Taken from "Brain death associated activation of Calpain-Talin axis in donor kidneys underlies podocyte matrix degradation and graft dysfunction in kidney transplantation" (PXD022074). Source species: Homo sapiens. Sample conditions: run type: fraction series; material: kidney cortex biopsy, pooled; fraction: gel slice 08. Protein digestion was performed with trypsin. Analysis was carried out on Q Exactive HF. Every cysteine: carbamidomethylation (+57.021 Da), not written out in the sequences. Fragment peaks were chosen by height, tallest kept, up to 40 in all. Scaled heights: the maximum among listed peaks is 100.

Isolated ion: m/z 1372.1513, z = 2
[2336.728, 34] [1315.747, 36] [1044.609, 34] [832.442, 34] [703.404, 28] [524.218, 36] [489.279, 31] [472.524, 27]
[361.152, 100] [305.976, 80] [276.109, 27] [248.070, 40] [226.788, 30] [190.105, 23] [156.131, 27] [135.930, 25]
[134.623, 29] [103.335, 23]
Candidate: SCLYVGM[+15.9949]ASDNVDAAELVETIAATAR
Estimated confidence: fairly high
Alternatives: none close
Intensity explained: 51%
Cleavages seen: 8 of 25
Protein's organism: Homo sapiens
Neutral mass: 2742.288 Da
Ion assignments:
248.070 → b2+
361.152 → b3+
489.279 → y5+
524.218 → b4+
703.404 → y7+
832.442 → y8+
1044.609 → y10+
1315.747 → y13+